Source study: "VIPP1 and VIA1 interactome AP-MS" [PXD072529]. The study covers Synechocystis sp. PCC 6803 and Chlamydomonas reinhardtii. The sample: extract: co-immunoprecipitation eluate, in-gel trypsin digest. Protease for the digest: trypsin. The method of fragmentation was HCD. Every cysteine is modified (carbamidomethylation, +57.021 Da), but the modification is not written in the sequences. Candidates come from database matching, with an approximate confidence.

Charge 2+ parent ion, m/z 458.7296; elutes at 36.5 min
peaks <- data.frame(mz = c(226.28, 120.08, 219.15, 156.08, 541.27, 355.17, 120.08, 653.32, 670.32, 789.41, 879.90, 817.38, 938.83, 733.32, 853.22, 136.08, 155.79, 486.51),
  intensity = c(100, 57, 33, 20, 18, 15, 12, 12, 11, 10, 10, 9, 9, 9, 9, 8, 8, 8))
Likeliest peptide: VFESVAQH
Estimated probability: 99%
Mods: none | Chemical formula: C41H61N11O13 | Precursor error: -0.4 ppm | Matched intensity: 46% | Bonds covered: 5 of 7 | Protein match: 3-phosphoshikimate 1-carboxyvinyltransferase (CHLRE_03g181300v5, A8JH48) | Organism: Chlamydomonas reinhardtii | Measured neutral mass: 915.445 Da
Fragment ions: 120.08: imm F, 219.15: a2, 156.08: y1, 541.27: y5, 355.17: y3, 670.32: y6, 817.38: y7